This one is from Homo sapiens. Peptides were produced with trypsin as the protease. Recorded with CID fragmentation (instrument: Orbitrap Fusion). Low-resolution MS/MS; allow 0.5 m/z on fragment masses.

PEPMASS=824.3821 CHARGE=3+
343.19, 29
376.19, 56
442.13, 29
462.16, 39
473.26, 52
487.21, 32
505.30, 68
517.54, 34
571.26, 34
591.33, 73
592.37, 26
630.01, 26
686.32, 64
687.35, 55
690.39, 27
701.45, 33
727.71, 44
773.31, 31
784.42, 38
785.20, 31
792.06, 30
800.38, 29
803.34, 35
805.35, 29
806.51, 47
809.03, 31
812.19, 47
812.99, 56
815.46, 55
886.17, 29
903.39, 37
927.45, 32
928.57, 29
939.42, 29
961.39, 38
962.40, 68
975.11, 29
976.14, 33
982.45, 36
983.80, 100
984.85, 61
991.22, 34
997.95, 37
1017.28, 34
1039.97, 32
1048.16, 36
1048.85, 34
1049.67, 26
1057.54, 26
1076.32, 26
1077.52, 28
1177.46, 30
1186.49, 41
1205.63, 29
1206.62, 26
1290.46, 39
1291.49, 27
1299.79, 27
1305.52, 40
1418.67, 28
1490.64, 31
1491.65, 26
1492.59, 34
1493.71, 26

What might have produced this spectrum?
INAGFGDDLNC(+57.02)IFNDDNAEK(+229.16) (prob. 0.99)

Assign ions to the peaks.
376.19: y1+, 505.30: y2+, 690.39: y4+, 727.71: y10++, 805.35: y5+, 903.39: b9+, 939.42: b17-H2O++, 975.11: b18-H2O++, 983.80: b18++, 1017.28: b10+, 1048.85: b19++, 1177.46: b11+, 1290.46: b12+, 1291.49: b12+ isotope

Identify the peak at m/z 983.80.
The identity of the m/z 983.80 peak is b18++: the first 18 residues (INAGFGDDLNCIFNDDNA), charge 2+.